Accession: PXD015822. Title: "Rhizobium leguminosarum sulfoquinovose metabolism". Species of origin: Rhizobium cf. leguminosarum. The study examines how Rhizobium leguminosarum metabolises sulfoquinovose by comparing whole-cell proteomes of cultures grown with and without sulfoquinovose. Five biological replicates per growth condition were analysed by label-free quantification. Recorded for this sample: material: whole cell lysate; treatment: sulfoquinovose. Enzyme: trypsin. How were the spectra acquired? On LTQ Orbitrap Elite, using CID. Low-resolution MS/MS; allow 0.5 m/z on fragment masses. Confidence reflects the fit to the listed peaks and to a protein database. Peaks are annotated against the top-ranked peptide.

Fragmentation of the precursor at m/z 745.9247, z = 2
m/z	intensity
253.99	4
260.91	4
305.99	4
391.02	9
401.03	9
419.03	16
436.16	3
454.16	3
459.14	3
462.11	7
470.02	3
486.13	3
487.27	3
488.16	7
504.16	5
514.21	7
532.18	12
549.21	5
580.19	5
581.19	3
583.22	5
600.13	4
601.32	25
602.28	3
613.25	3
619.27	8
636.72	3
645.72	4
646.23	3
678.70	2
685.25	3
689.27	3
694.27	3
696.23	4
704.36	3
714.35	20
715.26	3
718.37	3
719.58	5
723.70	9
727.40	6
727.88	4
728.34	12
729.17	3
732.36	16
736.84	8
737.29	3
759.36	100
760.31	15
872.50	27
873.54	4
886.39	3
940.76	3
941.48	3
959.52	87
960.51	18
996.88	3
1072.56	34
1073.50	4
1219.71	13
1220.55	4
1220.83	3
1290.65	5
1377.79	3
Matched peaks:
391.02: a4
401.03: b4-H2O
419.03: b4
462.11: y4
504.16: a5
514.21: b5-H2O
532.18: b5 or y5-NH3
549.21: y5
601.32: b6-H2O
619.27: b6
689.27: y13^2+
704.36: a7
714.35: b7-H2O
715.26: b7-H2O iso1
732.36: b7
736.84: precursor-H2O^2+
759.36: y7
760.31: y7 iso1
872.50: y8
873.54: y8 iso1
941.48: y9-H2O
959.52: y9
960.51: y9 iso1
1072.56: y10
1073.50: y10 iso1
1219.71: y11
1220.55: y11 iso1
1290.65: y12
1377.79: y13
Likeliest peptide: ISAFLSLPLSSIDK
Confidence: 99%
PTMs: none
Chemical formula: C69H115N15O21
Calculated mass: 1489.8392 Da
Explained intensity: 78%
Cleavages seen: 9 of 13
Order not shown by the fragments: P8-L9, S11-K14